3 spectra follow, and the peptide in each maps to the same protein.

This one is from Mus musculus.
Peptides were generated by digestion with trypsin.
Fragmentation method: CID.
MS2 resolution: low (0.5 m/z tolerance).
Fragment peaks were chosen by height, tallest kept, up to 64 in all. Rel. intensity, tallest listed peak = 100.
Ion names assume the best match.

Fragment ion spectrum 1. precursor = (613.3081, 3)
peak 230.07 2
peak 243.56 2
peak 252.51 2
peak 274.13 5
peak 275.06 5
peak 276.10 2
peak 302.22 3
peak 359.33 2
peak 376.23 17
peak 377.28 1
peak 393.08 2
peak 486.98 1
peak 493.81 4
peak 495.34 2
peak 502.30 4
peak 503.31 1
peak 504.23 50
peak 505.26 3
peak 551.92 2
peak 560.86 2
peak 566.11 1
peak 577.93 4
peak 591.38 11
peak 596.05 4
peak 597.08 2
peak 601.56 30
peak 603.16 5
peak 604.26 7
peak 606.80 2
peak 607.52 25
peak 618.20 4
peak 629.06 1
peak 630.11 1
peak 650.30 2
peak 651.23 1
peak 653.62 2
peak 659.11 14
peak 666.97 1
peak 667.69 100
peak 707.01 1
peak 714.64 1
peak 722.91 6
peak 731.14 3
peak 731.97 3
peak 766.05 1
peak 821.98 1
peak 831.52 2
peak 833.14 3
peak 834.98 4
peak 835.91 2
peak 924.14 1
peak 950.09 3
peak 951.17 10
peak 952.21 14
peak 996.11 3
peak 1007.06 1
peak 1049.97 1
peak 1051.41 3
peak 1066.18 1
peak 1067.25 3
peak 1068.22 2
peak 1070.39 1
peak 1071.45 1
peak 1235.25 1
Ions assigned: y1 +K(+229.16) at 376.23, y2 +Q at 504.23, y3^2+ +V at 302.22, y7^2+ at 502.30, b10^2+ at 618.20, b11^2+ +V at 667.69, y9-NH3^2+ at 601.56, b12-H2O^2+ at 722.91, b11-H2O^2+ or b11-NH3^2+ at 659.11, precursor-H2O^3+ at 607.52, y1 13C at 377.28
Likeliest peptide: (+229.16)-MGDSSQGDNNVQK(+229.16) (confidence 99%)

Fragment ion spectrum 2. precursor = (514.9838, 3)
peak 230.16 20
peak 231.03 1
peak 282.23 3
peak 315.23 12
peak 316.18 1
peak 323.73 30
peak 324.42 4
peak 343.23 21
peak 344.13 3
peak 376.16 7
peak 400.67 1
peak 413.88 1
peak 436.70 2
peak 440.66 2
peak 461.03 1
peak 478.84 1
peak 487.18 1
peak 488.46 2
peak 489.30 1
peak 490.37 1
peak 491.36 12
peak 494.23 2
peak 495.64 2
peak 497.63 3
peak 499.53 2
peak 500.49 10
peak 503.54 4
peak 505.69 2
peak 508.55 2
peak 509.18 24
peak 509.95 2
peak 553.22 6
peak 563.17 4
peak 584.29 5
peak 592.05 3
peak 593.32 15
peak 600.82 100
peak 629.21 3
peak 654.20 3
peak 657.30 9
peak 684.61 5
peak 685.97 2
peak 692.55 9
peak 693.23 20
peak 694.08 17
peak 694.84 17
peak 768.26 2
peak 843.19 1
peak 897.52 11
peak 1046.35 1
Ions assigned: y1 +K(+229.16) at 376.16, y3^2+ +NR at 323.73, y6^2+ +TNE at 495.64, y8^2+ +PI at 600.82, b1 +(+229.16)-I at 343.23, b3 +PI at 553.22, b4 +T at 654.20, b6 +NE at 897.52, b8^2+ +NR at 584.29, a1 at 315.23, precursor-H2O^3+ at 509.18
Likeliest peptide: (+229.16)-IPITNENRK(+229.16) (confidence 99%)

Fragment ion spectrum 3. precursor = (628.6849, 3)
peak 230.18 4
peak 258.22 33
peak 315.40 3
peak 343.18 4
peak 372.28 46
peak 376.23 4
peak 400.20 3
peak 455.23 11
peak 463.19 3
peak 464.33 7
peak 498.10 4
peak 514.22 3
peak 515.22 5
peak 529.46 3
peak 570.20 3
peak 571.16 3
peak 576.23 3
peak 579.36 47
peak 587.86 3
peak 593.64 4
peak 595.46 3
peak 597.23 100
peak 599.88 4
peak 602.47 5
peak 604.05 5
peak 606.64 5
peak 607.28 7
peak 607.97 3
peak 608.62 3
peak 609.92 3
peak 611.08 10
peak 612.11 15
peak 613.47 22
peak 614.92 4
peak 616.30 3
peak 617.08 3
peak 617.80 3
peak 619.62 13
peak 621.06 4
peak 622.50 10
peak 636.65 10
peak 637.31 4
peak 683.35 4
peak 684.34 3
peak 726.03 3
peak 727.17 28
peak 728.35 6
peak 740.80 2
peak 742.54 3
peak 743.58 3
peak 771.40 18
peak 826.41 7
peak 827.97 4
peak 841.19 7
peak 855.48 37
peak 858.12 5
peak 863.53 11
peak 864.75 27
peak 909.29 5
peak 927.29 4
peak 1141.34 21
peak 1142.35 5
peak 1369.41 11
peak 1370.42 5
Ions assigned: y4 at 515.22, y4^2+ at 258.22, y10^2+ at 579.36, y11^2+ +D at 636.65, y14^2+ +GPD at 771.40, b1 +(+229.16)-L at 343.18, b2 +G at 400.20, b4 +PD at 612.11, b5 +D at 727.17, b6 +V at 826.41, b7 +T at 927.29, b9 +VD at 1141.34, b11 +ID at 1369.41, b14^2+ +AIR at 855.48, y4-NH3 at 498.10, b7-H2O at 909.29, b7-H2O^2+ at 455.23, y6^2+ or a2 at 372.28, precursor-H2O^3+ at 622.50, b5 13C at 728.35, b9 13C at 1142.35, b11 13C at 1370.42
Likeliest peptide: (+229.16)-LGPDDVTVDIDAIRR (confidence 99%)

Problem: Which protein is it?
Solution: Ubiquitin-protein ligase E3A (Ube3a, O08759).

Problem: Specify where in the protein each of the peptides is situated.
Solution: MGDSSQGDNNVQK (209-221), LGPDDVTVDIDAIRR (222-236), IPITNENRK (698-706).

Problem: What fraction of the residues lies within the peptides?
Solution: 37 of the 870 residues, or 4%.